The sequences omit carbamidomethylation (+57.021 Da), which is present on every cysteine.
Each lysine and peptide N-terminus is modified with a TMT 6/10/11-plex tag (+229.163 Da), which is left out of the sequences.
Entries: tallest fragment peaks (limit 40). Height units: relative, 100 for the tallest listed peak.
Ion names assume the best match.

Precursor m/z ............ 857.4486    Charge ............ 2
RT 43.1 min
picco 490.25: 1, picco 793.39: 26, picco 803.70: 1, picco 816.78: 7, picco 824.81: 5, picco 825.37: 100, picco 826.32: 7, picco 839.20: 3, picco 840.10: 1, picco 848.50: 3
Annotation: 490.25 is y2 +NK, 848.50 is precursor-H2O^2+
Peptide call: INGM[Oxidation]SM[Oxidation]ETVNK
Chance of being right: 0.60
Observed mass: 1712.883 Da

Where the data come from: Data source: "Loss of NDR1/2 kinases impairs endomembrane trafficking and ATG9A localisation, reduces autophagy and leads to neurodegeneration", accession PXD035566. The analysed material came from Mus musculus. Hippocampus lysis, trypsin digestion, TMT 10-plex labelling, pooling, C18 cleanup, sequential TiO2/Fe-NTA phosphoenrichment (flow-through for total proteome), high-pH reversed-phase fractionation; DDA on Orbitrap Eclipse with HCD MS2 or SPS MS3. The proteins underwent trypsin digestion. Acquisition details: instrument Orbitrap Eclipse, fragmentation CID. Low-resolution MS/MS; allow 0.5 m/z on fragment masses.